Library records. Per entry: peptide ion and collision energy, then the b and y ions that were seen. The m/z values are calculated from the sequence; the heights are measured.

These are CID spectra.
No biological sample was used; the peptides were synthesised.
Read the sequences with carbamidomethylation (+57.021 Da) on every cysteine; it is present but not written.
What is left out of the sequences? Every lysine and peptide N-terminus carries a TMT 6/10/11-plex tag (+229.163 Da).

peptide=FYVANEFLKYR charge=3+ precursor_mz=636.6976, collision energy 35
478.300,999 = y5²⁺
766.427,521 = y10²⁺
953.493,348 = b6
867.487,326 = b10²⁺
540.302,261 = b2
785.955,261 = b9²⁺
710.407,195 = b4
639.370,174 = b3
684.896,152 = y9²⁺
824.450,152 = b5
377.239,130 = b1
955.593,130 = y5
542.821,65 = y6²⁺
695.440,65 = y3
808.524,65 = y4
1100.561,65 = b7
338.182,43 = y2
404.766,43 = y4²⁺
599.843,43 = y7²⁺
1198.678,43 = y7
1213.646,43 = b8
1269.715,43 = y8
1084.635,22 = y6

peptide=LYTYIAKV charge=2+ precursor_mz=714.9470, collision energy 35
656.407,999 = b7²⁺
475.344,340 = y2
343.254,260 = b1
1086.640,140 = y7
923.576,90 = y6
543.823,80 = y7²⁺
546.381,80 = y3
659.465,70 = y4
506.318,60 = b2
607.365,60 = b3
770.429,60 = b4
822.529,60 = y5
883.513,60 = b5
954.550,50 = b6

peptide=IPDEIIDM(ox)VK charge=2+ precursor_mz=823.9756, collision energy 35
1304.697,999 = y9
1025.572,609 = b7
343.254,569 = b1
555.334,519 = b3
622.380,360 = y3
1092.617,320 = y7
376.276,160 = y1
684.377,130 = b4
737.406,120 = y4
652.852,110 = y9²⁺
797.461,110 = b5
850.491,90 = y5
910.545,90 = b6
963.575,80 = y6
1271.675,80 = b9
475.344,70 = y2
1207.644,50 = y8
1172.607,30 = b8
604.326,20 = y8²⁺

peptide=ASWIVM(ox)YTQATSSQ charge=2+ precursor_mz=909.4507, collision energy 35
786.471,999 = b5
1096.570,680 = b7
687.403,624 = b4
933.507,569 = b6
1032.430,444 = y9
1325.676,444 = b9
885.395,430 = y8
1197.618,430 = b8
1131.499,375 = y10
722.332,361 = y7
621.284,153 = y6
574.319,139 = b3
1244.583,139 = y11
493.225,111 = y5
301.207,42 = b1
388.239,42 = b2
1430.662,28 = y12
1517.694,28 = y13

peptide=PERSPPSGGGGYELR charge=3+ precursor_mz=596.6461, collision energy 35
751.373,999 = y7
576.304,450 = b10²⁺
588.786,410 = y12²⁺
288.203,340 = y2
580.309,200 = y4
808.395,140 = y8
686.346,120 = b12²⁺
807.410,120 = b14²⁺
545.270,110 = y11²⁺
547.793,80 = b9²⁺
306.687,60 = b3²⁺
350.203,60 = b4²⁺
376.190,60 = y7²⁺
519.282,60 = b8²⁺
456.266,50 = b2
666.836,50 = y13²⁺
447.256,40 = b6²⁺
490.772,40 = b7²⁺
496.743,40 = y10²⁺
175.119,30 = y1
612.367,30 = b3
637.330,30 = y5
694.352,30 = y6
699.399,30 = b4
1089.532,30 = y11
290.658,20 = y4²⁺
398.729,20 = b5²⁺
417.246,20 = y3
448.217,20 = y9²⁺
604.815,20 = b11²⁺
895.427,20 = y9
992.480,20 = y10
731.358,10 = y14²⁺
796.451,10 = b5

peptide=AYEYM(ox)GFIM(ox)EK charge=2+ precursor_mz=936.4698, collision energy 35
593.313,999 = b3
376.276,537 = y1
969.528,537 = y6
756.377,518 = b4
1279.626,462 = y8
1220.586,370 = b8
652.354,351 = y3
1107.502,314 = b7
464.271,296 = b2
505.318,296 = y2
301.207,259 = b1
765.438,259 = y4
1496.664,259 = b10
1116.563,222 = y7
1571.732,222 = y10
1408.669,185 = y9
912.506,111 = y5
1367.621,92 = b9
960.433,74 = b6
786.370,37 = y10²⁺
903.412,37 = b5
704.838,19 = y9²⁺

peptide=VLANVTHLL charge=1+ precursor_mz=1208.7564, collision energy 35
1077.662,999 = b8
964.578,480 = b7
827.519,270 = b6
726.471,230 = b5
627.403,160 = b4
880.525,60 = y8
513.360,40 = b3
767.441,30 = y7
442.323,20 = b2
696.404,10 = y6